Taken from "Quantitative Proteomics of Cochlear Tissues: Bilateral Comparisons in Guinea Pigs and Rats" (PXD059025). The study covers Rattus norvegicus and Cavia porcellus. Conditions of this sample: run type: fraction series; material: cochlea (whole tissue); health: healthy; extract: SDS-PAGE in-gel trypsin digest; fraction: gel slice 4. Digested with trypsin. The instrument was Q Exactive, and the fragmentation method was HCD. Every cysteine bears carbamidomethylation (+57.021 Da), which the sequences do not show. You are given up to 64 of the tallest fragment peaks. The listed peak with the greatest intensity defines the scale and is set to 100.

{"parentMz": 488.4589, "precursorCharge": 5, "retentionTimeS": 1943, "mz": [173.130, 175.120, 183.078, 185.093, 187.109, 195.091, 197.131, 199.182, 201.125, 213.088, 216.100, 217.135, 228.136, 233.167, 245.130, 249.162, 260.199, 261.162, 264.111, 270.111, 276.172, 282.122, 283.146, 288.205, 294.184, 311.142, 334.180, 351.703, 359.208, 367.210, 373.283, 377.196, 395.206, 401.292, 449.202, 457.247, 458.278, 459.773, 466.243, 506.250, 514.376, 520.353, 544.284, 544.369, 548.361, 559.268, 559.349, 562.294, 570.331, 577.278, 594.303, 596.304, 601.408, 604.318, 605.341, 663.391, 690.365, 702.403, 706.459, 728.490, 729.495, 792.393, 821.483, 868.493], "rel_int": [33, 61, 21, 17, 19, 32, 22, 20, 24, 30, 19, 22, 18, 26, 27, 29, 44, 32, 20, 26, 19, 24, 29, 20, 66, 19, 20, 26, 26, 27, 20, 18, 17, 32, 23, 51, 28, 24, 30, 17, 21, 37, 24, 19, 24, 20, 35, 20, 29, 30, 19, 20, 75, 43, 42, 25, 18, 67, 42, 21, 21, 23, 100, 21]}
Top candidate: EALGHSIAQLNAQHNHIFYFK
Confidence in the match: 0.30
Not ruled out: EALGHSIAQLNAQHNHLFYFK, 0.30; something unlisted, 0.40
Labelled peaks under the best match: 183.08 b2-H2O; 276.17 y2-H2O; 294.18 y2; 359.21 y5(2+); 457.25 y3; 577.28 b6-H2O; 594.30 b12-H2O(2+); 604.32 y4; 690.37 b7-H2O